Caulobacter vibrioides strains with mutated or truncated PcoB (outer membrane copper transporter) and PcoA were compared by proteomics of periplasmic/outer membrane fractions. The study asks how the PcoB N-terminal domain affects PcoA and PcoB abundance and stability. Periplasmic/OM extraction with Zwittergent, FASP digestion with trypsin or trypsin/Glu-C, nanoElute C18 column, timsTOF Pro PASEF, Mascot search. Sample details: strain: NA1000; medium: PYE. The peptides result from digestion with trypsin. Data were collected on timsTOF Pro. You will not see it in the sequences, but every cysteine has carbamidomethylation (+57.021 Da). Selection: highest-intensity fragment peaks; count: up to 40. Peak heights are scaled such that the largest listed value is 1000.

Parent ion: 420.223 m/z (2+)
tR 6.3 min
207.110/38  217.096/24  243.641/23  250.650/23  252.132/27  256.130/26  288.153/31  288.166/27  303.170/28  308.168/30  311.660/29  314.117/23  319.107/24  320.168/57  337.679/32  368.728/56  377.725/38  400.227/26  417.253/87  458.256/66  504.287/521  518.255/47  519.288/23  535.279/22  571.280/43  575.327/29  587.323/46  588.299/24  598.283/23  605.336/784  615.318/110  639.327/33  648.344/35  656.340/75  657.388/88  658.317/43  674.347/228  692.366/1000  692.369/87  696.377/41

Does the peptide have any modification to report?
The answer is no.

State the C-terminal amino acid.
R = arginine.

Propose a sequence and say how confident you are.
FSTSNKR
Confidence in the match: high, 99%

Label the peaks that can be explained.
* 207.110 = a2
* 217.096 = b2-H2O
* 243.641 = y4-H2O²⁺
* 303.170 = y5²⁺
* 337.679 = y6-H2O²⁺
* 400.227 = y3-NH3
* 417.253 = y3
* 504.287 = y4
* 587.323 = y5-H2O
* 588.299 = y5-NH3
* 605.336 = y5
* 674.347 = y6-H2O
* 692.369 = y6

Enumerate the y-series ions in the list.
y3, y4, y5 and y6.

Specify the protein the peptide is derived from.
Methionine--tRNA ligase (metG, B8H5U4), residues 343 to 349.

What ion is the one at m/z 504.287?
mz=504.287; ion=y4; description=the last 4 residues (SNKR), charge 1+

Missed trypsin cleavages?
1 missed, following K6.